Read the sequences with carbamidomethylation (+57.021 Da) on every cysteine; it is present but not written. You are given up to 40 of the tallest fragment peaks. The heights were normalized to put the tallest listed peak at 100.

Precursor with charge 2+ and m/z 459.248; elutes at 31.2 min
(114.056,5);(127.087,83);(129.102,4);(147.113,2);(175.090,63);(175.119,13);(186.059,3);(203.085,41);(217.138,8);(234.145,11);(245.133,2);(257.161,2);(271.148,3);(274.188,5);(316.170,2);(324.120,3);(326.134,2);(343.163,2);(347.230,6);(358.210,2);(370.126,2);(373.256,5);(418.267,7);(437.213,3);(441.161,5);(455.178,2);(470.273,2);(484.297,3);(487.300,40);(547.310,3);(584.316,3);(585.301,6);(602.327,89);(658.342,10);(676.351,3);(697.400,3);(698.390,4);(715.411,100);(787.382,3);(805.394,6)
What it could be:
#1 AMLN[+0.9840]NVVR [firm, 99%]
Modifications: deamidation on N4 | Chemical formula: C38H68N12O12S | Theoretical neutral mass: 916.4800 Da | Explained intensity: 69% | Taxon: Homo sapiens | Stretches of unproven order: A1-M2
What each peak is: y1 = 175.119 | y2 = 274.188 | y3 = 373.256 | y4 = 487.300 | y5 = 602.327 | y6 = 715.411 | y6(2+) = 358.210 | b2 = 203.085 | b3 = 316.170 | y2-17 = 257.161 | y4-17 = 470.273 | y5-17 = 585.301 | y6-17 = 698.390 | a2 = 175.090 | ML-28 internal = 217.138 | ML internal = 245.133 | LN[+0.9840]N internal = 343.163

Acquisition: The sample derives from Homo sapiens. Digestion protease: trypsin. Fragmentation | HCD.